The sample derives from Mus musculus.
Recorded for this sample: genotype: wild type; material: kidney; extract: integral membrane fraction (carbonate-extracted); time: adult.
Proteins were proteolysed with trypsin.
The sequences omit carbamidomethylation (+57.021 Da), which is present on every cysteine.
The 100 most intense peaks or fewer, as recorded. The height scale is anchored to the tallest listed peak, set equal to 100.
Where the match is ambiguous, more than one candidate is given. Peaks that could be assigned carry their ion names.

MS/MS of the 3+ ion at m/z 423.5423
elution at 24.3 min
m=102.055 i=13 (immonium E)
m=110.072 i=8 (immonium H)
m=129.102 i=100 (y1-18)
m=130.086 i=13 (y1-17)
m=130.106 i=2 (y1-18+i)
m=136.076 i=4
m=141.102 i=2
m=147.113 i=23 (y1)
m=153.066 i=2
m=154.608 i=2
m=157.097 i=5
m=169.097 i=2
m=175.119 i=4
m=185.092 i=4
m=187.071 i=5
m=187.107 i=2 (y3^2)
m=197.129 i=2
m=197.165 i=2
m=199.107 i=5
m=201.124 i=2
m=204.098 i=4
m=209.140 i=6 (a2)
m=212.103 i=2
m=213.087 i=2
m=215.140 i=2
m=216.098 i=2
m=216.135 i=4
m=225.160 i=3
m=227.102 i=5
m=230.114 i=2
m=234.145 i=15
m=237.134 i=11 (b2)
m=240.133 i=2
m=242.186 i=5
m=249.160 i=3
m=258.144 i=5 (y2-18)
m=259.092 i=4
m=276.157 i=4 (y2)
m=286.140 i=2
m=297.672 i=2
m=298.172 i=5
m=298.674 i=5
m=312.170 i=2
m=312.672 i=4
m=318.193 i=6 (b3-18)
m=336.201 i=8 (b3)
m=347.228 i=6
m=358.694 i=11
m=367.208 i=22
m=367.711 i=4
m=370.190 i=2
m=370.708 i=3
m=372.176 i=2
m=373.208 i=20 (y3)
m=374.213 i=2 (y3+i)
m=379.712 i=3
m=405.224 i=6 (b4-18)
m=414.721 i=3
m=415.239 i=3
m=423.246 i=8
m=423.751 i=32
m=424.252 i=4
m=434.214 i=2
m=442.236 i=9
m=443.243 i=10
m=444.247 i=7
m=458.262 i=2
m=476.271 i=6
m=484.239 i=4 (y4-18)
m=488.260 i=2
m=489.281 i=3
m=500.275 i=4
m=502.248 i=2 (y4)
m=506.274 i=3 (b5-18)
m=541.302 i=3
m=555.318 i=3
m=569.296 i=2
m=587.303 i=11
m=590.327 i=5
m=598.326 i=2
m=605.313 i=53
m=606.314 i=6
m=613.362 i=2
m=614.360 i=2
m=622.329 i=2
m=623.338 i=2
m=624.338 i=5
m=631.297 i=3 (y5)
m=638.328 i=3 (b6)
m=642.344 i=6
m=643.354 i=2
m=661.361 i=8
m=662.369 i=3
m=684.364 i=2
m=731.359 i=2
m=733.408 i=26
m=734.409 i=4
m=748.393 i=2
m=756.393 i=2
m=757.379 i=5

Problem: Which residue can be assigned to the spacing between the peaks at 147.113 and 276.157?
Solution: The gap equals 129.044 and corresponds to glutamate (E), which has a residue mass of 129.043.

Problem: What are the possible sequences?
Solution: HVVSTNEEPEK, probability 0.99

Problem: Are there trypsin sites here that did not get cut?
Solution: The peptide contains none.

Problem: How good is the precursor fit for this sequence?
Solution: Computed m/z 423.5421, giving +0.5 ppm error.

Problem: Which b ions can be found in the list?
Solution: b2, b3 and b6.

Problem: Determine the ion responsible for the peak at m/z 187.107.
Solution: The m/z 187.107 peak is y3^2, meaning the last 3 residues (PEK), charge 2+.